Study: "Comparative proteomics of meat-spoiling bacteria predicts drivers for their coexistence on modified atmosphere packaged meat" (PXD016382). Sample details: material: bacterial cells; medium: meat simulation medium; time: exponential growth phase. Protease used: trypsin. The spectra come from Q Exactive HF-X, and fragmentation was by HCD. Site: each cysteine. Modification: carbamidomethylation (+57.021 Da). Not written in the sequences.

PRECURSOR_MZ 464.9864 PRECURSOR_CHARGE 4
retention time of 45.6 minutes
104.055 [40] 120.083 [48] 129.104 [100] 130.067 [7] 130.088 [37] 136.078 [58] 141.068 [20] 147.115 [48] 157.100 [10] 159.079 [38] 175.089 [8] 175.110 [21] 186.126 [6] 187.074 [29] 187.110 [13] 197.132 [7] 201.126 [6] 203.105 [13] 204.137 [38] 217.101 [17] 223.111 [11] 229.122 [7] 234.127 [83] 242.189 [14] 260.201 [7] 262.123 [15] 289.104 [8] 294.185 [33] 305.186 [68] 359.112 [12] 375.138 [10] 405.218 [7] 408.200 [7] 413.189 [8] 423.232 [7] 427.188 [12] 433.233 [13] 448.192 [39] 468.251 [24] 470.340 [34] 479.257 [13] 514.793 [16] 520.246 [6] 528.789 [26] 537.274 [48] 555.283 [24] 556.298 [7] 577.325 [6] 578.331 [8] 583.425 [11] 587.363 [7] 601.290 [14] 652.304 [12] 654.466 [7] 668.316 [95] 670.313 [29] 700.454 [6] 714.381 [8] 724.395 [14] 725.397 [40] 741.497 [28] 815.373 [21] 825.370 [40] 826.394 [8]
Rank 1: IKDEDLKDVMDSYTGK
Chance of being right: 99%
Mods: none; Monoisotopic mass: 1855.8873 Da; Precursor error: +15.7 ppm; Cleavages seen: 11 of 15
What each peak is:
147.115 → y1
204.137 → y2
305.186 → y3
468.251 → y4
555.283 → y5
670.313 → y6
242.189 → b2
601.290 → b5
714.381 → b6
479.257 → b8^2+
528.789 → b9^2+
129.104 → y1-H2O
130.088 → y1-NH3
186.126 → y2-H2O
187.110 → y2-NH3
537.274 → y5-H2O
652.304 → y6-H2O
104.055 → Imm-M
136.078 → Imm-Y